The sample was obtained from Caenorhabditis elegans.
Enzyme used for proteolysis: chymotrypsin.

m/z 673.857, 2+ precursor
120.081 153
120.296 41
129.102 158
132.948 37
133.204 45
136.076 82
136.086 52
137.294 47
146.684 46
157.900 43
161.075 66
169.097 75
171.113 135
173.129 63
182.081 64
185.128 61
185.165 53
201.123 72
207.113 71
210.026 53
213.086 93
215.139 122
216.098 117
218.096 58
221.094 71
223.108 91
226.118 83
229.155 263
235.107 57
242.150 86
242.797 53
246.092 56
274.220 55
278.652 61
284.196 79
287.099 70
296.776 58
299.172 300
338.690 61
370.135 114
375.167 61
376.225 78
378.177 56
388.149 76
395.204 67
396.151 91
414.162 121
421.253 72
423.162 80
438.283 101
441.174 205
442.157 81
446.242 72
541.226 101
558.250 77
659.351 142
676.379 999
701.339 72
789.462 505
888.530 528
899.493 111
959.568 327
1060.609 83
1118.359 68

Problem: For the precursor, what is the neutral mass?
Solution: Applying (m/z − 1.00728) × 2 yields 1345.699 Da.

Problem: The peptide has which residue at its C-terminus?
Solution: Tyrosine [Y].

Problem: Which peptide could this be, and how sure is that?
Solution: DGNTAVLPALRGY
Probability: 0.99

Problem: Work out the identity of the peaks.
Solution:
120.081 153 ?
120.296 41 ?
129.102 158 ?
132.948 37 ?
133.204 45 ?
136.076 82 imm(Y)
136.086 52 ?
137.294 47 ?
146.684 46 ?
157.900 43 ?
161.075 66 ?
169.097 75 internal PA
171.113 135 internal AV
173.129 63 ?
182.081 64 y1
185.128 61 internal AL
185.165 53 ?
201.123 72 ?
207.113 71 ?
210.026 53 ?
213.086 93 ?
215.139 122 ?
216.098 117 internal NT
218.096 58 ?
221.094 71 y2-H2O
223.108 91 ?
226.118 83 ?
229.155 263 ?
235.107 57 ?
242.150 86 ?
242.797 53 ?
246.092 56 ?
274.220 55 ?
278.652 61 ?
284.196 79 internal AVL
287.099 70 b3
296.776 58 ?
299.172 300 ?
338.690 61 y6++
370.135 114 b4-H2O
375.167 61 ?
376.225 78 ?
378.177 56 y3-NH3
388.149 76 b4
395.204 67 y3
396.151 91 ?
414.162 121 ?
421.253 72 ?
423.162 80 ?
438.283 101 internal PALR
441.174 205 b5-H2O
442.157 81 b5-NH3
446.242 72 ?
541.226 101 b6-NH3
558.250 77 b6
659.351 142 y6-NH3
676.379 999 y6
701.339 72 ?
789.462 505 y7
888.530 528 y8
899.493 111 ?
959.568 327 y9
1060.609 83 y10
1118.359 68 ?